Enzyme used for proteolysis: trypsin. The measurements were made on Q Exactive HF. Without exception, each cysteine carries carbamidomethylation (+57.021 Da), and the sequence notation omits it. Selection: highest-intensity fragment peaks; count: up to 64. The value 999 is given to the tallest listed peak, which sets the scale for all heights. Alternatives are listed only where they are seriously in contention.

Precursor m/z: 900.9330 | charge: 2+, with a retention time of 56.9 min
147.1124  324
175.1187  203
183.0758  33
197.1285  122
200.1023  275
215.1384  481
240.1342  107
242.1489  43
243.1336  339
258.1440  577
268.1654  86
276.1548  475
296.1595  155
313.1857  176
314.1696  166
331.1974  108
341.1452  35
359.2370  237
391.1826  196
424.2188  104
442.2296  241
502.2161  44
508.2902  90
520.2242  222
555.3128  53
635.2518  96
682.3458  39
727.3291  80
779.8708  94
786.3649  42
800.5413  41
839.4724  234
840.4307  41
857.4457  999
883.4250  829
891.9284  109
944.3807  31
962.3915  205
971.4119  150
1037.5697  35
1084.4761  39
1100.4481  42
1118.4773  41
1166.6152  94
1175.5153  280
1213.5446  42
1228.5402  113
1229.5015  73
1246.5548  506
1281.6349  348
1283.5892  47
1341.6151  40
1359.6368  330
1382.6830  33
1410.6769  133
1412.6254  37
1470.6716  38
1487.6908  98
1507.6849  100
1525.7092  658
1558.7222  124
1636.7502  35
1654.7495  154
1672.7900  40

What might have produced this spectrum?
ELAQIAGRPTEDEDEK
Reliability: 0.99

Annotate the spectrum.
147.1124: y1, 200.1023: int AQ, 215.1384: a2, 242.1489: int QI, 243.1336: b2, 258.1440: y2-H2O, 276.1548: y2, 296.1595: b3-H2O, 313.1857: int LAQ, 314.1696: b3, 391.1826: y3, 424.2188: b4-H2O, 442.2296: b4, 502.2161: y4-H2O, 520.2242: y4, 555.3128: b5, 635.2518: y5, 779.8708: y14++, 839.4724: b8, 891.9284: parent-H2O++, 944.3807: y8-H2O, 962.3915: y8, 1037.5697: b10, 1166.6152: b11, 1175.5153: y10, 1228.5402: y11-H2O, 1246.5548: y11, 1281.6349: b12, 1341.6151: y12-H2O, 1359.6368: y12, 1382.6830: a13, 1410.6769: b13, 1470.6716: y13-NH3, 1487.6908: y13, 1507.6849: b14-H2O, 1525.7092: b14, 1558.7222: y14, 1636.7502: b15-H2O, 1654.7495: b15